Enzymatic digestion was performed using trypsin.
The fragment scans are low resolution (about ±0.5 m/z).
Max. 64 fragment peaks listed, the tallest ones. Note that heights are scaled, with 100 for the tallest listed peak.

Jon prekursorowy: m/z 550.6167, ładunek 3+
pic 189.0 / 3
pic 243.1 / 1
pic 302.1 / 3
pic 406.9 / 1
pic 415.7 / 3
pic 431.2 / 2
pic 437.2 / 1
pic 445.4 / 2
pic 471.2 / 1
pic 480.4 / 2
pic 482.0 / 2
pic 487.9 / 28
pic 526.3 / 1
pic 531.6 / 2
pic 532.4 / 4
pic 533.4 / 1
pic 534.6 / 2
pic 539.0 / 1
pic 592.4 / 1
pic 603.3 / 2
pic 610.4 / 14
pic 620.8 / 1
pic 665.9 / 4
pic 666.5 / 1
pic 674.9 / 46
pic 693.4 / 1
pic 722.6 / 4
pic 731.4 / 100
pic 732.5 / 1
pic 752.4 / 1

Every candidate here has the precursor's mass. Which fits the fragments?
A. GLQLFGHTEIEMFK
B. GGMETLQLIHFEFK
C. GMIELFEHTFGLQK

Option C, GMIELFEHTFGLQK.

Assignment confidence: very high
Fragment assignments: y4 445.4, y7^2 415.7, y8^2 480.4, y10^2 610.4, y11^2 674.9, y12^2 731.4, y12^3 487.9, y13^3 531.6, b2 189.0, b3 302.1, b10^2 603.3, y11-18^2 665.9, y12-18^2 722.6